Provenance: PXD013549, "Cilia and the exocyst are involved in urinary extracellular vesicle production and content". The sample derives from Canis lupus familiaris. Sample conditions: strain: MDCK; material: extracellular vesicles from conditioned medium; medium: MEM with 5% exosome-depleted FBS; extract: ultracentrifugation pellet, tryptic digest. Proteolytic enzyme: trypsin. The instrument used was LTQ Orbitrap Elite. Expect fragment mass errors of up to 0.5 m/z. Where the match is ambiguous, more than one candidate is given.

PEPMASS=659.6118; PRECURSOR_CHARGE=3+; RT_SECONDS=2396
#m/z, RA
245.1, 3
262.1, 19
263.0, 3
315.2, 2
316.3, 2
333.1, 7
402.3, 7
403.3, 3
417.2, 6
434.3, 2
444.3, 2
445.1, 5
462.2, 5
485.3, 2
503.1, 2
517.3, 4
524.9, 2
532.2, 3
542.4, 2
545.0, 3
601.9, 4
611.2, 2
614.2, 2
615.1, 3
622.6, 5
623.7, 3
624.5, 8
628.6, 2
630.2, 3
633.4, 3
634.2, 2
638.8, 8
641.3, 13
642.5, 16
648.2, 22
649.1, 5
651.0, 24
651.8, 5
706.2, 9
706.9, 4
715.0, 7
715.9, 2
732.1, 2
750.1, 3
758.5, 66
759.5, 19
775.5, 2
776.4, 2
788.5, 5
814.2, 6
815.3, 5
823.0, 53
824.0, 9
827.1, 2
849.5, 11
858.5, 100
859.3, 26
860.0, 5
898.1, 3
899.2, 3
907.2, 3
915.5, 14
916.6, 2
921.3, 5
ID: FNAESQGC[Carbamidomethyl]NH[Carbamidomethyl]EEDAGVR (70%) or FNAESQGC[Carbamidomethyl]NHE[Carbamidomethyl]EDAGVR (10%) or FNAESQGC[Carbamidomethyl]NHEE[Carbamidomethyl]DAGVR (5%)
The site of the modification is ambiguous.
Precursor neutral mass: 1975.814 Da
What each peak is (best match):
- y15++, 858.5
- y13++, 758.5
- y14++, 823.0
- y11++, 651.0
- b2, 262.1
- y16++, 915.5
- y15-H2O++, 849.5
- b3, 333.1
- y4, 402.3
- b4, 462.2
- y5, 517.3
- y8++, 485.3